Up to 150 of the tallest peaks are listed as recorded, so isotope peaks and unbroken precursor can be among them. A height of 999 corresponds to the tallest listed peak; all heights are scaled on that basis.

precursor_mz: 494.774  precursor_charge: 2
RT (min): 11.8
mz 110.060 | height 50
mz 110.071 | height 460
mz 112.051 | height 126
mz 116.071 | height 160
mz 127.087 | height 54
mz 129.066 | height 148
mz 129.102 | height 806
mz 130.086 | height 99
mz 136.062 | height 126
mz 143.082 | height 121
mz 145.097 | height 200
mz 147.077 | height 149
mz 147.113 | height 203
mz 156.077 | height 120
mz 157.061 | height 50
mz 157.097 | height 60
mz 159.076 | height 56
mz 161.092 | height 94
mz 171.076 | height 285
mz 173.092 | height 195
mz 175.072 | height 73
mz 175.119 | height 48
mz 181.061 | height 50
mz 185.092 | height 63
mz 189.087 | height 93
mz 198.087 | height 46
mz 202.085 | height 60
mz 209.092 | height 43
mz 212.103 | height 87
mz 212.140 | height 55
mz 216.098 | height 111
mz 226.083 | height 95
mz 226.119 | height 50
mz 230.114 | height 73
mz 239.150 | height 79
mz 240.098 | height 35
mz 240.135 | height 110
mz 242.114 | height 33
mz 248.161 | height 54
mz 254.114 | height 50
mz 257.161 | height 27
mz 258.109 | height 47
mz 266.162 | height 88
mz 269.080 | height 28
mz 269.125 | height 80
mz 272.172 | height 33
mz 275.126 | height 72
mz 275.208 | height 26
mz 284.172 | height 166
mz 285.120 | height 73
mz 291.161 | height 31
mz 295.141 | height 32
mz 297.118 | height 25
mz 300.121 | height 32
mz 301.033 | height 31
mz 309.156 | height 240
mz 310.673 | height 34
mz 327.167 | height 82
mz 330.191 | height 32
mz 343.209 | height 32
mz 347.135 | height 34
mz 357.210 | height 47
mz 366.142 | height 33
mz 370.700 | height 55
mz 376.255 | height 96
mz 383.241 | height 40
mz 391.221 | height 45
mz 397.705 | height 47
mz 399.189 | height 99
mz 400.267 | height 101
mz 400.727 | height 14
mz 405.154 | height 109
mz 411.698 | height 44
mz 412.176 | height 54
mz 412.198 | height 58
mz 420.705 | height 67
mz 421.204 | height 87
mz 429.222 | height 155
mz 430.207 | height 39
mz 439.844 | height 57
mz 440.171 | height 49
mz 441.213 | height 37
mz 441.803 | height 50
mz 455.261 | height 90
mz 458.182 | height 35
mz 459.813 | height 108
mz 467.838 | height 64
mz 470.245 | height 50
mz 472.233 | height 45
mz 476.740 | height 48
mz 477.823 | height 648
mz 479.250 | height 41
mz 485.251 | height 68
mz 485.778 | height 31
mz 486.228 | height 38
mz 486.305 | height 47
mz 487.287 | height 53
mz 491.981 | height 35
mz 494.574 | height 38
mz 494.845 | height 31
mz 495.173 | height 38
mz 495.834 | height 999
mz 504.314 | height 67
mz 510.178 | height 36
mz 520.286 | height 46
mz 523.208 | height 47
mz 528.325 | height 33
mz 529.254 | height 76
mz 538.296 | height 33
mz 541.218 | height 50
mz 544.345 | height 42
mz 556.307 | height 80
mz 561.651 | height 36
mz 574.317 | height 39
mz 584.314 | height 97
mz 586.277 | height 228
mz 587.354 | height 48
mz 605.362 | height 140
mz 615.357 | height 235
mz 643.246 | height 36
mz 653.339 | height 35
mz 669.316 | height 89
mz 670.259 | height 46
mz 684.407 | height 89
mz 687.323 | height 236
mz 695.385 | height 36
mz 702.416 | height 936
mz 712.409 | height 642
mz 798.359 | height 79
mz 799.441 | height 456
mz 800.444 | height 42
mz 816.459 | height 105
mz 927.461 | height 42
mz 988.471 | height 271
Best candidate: ATNPTQKTK (0.99)
PTMs: none
Calculated monoisotopic mass: 987.5349 Da
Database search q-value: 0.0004
Protein match: Complement C2 (C2, P06681)
Organism: Homo sapiens
Measured neutral mass: 987.533 Da
Stretches of unproven order: A1-T2
Fragment assignments: y1-H2O+ = 129.102 | y1-NH3+ = 130.086 | a2+ = 145.097 | y1+ = 147.113 | b2+ = 173.092 | y2+ = 248.161 | b3-H2O+ = 269.125 | internal-PTQ-H2O = 309.156 | internal-PTQ = 327.167 | y3+ = 376.255 | internal-NPTQ = 441.213 | internal-PTQK = 455.261 | y4-H2O+ = 486.305 | y4-NH3+ = 487.287 | y4+ = 504.314 | internal-PTQKT = 556.307 | y5-H2O+ = 587.354 | y5+ = 605.362 | y6-H2O+ = 684.407 | y6+ = 702.416 | y7+ = 816.459

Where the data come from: The sample was sourced from Homo sapiens. Proteogenomic study of the MHC class I immunopeptidome of primary non-small cell lung cancer tumors, using sample-specific RNA-seq databases to identify MHC I-associated peptides and classify them as mutated or unmutated tumor antigens. All runs are tumor samples from individual patients, some injected twice, with no treatment or control groups. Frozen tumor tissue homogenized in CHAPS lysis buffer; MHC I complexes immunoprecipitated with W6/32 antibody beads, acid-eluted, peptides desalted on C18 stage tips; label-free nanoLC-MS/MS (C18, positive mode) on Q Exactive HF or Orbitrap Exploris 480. Sample details: material: lung tumor tissue; clinical group: non-small cell lung carcinoma; extract: MHC class I immunoprecipitation (W6/32), eluted peptides. Which protease was used? None; the peptides were measured undigested.